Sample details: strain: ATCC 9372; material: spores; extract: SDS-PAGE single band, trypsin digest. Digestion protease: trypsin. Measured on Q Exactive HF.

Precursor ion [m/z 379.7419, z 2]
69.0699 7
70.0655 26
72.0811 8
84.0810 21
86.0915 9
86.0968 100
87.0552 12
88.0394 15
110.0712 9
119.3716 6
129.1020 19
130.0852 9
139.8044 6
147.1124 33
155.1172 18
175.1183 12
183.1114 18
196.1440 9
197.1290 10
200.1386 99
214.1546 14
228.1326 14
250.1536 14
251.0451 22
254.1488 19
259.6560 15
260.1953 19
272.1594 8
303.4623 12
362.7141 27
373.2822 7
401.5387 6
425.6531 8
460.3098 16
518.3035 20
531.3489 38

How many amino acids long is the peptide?
Peptide length = 7 residues.

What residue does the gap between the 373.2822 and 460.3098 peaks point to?
Here the gap is 87.0276, a match for serine (S) with its residue mass of 87.0320.

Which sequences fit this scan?
NIASLLK (99%)

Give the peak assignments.
86.0968  L/I immonium
200.1386  a2
531.3489  y5
147.1124  y1
84.0810  K-17 immonium
129.1020  y1-18
260.1953  y2
254.1488  internal IAS-18
460.3098  y4
228.1326  b2
87.0552  a1
130.0852  y1-17
272.1594  internal IAS
373.2822  y3

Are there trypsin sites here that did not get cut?
No.

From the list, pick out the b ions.
b2.